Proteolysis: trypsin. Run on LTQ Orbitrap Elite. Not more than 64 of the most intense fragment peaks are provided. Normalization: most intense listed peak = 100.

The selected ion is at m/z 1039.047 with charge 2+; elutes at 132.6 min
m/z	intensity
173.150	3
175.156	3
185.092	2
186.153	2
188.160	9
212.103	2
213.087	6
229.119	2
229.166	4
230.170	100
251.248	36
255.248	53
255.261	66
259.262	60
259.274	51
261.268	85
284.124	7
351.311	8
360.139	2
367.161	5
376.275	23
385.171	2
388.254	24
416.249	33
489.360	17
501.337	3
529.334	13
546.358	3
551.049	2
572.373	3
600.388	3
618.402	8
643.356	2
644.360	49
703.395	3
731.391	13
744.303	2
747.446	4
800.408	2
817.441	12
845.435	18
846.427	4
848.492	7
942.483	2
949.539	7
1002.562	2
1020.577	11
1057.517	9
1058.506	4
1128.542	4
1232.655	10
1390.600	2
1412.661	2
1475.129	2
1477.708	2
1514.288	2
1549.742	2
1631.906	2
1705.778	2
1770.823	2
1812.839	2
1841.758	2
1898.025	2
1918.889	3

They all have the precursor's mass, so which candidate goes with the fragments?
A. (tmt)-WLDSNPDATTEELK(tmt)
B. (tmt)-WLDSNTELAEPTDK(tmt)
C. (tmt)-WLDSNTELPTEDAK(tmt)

A, which is (tmt)-WLDSNPDATTEELK(tmt). Matched ions (b and y): 16 for A, 8 for B and 8 for C.

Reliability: confident, 99%
Assignments: 230.170 -> whole tag | 284.124 -> internal-PDA | 360.139 -> internal-TEE | 376.275 -> y1 | 385.171 -> internal-PDAT | 388.254 -> a1 | 416.249 -> b1 | 489.360 -> y2 | 501.337 -> a2 | 529.334 -> b2 | 600.388 -> y3-H2O | 618.402 -> y3 | 644.360 -> b3 | 703.395 -> a4 | 731.391 -> b4 | 747.446 -> y4 | 817.441 -> a5 | 845.435 -> b5 | 848.492 -> y5 | 942.483 -> b6 | 949.539 -> y6 | 1002.562 -> y7-H2O | 1020.577 -> y7 | 1057.517 -> b7 | 1128.542 -> b8 | 1232.655 -> y9